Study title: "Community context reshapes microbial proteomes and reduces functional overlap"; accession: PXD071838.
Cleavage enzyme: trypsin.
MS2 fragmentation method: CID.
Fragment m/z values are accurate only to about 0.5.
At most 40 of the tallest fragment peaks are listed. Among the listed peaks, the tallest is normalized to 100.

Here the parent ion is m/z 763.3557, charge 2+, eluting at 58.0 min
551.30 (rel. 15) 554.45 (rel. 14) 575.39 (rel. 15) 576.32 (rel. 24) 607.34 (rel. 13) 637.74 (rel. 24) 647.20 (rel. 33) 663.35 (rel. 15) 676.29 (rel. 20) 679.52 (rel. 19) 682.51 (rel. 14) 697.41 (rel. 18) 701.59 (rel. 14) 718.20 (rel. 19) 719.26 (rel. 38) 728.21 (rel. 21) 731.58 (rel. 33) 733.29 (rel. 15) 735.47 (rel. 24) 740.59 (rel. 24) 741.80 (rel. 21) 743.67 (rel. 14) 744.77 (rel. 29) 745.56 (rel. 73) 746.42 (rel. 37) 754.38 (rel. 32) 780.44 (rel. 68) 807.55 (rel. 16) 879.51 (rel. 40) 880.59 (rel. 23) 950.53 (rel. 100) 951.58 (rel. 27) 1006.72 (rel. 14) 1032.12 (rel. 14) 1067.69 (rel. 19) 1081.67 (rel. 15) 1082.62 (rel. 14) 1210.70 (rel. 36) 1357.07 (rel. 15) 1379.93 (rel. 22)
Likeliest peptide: MLAEMAVNDAEGFK
Estimated probability: 0.99
Next best: none
PTMs: none | Intensity explained: 40% | Cleavages seen: 6 of 13 | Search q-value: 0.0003 | From protein: Large ribosomal subunit protein bL20 (rplT, A0A1M5YHQ4) | Taxon: Butyrivibrio fibrisolvens | Neutral mass: 1524.697 Da
Fragment ions: {"y5": 551.30, "b5": 576.32, "b6": 647.20, "p-H2O^2": 754.38, "y7": 780.44, "y8": 879.51, "y8+i": 880.59, "y9": 950.53, "y9+i": 951.58, "y10": 1081.67, "y11": 1210.70}